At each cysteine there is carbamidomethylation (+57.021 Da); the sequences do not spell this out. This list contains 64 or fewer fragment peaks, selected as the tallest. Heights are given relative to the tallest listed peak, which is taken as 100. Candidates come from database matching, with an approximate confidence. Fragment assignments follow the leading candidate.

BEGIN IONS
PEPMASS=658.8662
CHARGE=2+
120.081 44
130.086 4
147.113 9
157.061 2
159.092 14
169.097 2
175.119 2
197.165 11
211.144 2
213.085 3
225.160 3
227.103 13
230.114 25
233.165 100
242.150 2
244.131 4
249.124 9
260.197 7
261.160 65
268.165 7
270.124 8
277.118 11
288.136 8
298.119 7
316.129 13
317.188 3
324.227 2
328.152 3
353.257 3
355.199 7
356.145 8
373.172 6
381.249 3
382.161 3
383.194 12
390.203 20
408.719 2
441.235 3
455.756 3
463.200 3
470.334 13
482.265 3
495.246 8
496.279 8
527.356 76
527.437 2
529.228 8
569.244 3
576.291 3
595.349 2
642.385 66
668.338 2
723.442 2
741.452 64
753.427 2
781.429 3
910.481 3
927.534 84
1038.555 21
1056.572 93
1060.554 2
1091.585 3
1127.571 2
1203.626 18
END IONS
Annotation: y(1)+ +K 147.113, y(2)+ +I 260.197, y(4)+ +PL 470.334, y(5)+ +G 527.356, y(6)+ +D 642.385, y(7)+ +V 741.452, y(8)+ +W 927.534, y(9)+ +E 1056.572, b(2)+ +LF 261.160, b(3)+ +E 390.203, y(1)-NH3+ 130.086, y(7)-H2O+ 723.442, y(8)-NH3++ 455.756, y(9)-H2O+ 1038.555, a(2)+ 233.165, PL internal 211.144, FE-CO internal 249.124, GPL internal 268.165, FE internal 277.118, EW-CO internal 288.136, EW-H2O internal 298.119, EW internal 316.129, PLI internal 324.227, GPLI internal 381.249, DGPL internal 383.194, FEW internal 463.200, Imm-F 120.081, Imm-W 159.092
Likeliest peptide: LFEWVDGPLIK
Estimated probability: 99%
Mods: none
Chemical formula: C65H97N13O16
Theoretical neutral mass: 1315.7176 Da
Mass error: +0.2 ppm
Bonds covered: 8 of 10
Precursor neutral mass: 1315.718 Da
Order not fixed by the main ion series: L1-F2, P8-L9

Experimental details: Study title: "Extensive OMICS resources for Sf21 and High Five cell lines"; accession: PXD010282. Organisms in this study: Spodoptera frugiperda and Trichoplusia ni. The sample: strain: High Five; material: cells; extract: tryptic peptides, high pH reversed-phase prefractionated; method: MaxQuant Andromeda peak list, HCD FTMS. The proteins underwent trypsin digestion. Fragment peaks have been charge-reduced to 1+ wherever their charge could be determined.